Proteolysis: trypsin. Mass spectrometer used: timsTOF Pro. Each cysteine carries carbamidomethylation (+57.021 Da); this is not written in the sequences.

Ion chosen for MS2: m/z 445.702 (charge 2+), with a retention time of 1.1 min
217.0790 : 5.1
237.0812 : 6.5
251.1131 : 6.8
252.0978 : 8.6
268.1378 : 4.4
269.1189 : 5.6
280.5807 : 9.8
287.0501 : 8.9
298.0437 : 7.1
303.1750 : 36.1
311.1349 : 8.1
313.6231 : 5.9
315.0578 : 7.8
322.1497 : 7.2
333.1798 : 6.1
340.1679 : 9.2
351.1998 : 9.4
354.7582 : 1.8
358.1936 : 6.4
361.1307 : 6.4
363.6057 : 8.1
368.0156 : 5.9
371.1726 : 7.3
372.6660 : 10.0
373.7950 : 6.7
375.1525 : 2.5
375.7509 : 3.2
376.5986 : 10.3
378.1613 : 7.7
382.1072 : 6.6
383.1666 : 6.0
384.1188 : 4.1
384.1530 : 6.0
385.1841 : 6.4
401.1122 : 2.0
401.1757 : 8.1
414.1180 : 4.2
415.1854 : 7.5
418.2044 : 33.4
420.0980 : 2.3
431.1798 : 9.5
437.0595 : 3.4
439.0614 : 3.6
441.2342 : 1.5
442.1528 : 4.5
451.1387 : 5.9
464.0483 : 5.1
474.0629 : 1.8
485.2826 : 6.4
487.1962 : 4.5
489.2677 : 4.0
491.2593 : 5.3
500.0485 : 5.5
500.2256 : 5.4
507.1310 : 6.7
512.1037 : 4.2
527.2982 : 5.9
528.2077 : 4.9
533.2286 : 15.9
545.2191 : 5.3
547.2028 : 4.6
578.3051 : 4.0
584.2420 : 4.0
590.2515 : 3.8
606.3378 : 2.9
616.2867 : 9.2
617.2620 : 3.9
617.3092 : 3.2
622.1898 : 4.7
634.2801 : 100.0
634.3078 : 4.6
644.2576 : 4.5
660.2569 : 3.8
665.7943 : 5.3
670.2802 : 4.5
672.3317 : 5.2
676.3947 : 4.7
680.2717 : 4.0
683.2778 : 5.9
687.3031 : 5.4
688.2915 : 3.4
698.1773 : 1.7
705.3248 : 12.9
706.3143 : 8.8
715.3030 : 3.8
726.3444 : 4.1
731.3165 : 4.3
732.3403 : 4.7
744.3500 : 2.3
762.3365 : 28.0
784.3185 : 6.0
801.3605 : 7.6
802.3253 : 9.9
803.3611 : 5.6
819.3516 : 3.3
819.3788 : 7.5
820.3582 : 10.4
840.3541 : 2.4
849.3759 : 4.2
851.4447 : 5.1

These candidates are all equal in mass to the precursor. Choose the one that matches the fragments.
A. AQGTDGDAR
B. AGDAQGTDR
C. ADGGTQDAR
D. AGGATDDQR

Candidate D.

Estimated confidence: 99%
Identified fragments: 634.2801 (y5), 303.1750 (y2), 418.2044 (y3), 762.3365 (y7), 533.2286 (y4), 705.3248 (y6), 372.6660 (y7-H2O²⁺), 802.3253 (y8-NH3), 340.1679 (b5-H2O), 401.1757 (y3-NH3), 801.3605 (y8-H2O), 687.3031 (y6-H2O), 617.2620 (y5-NH3), 688.2915 (y6-NH3), 819.3516 (y8)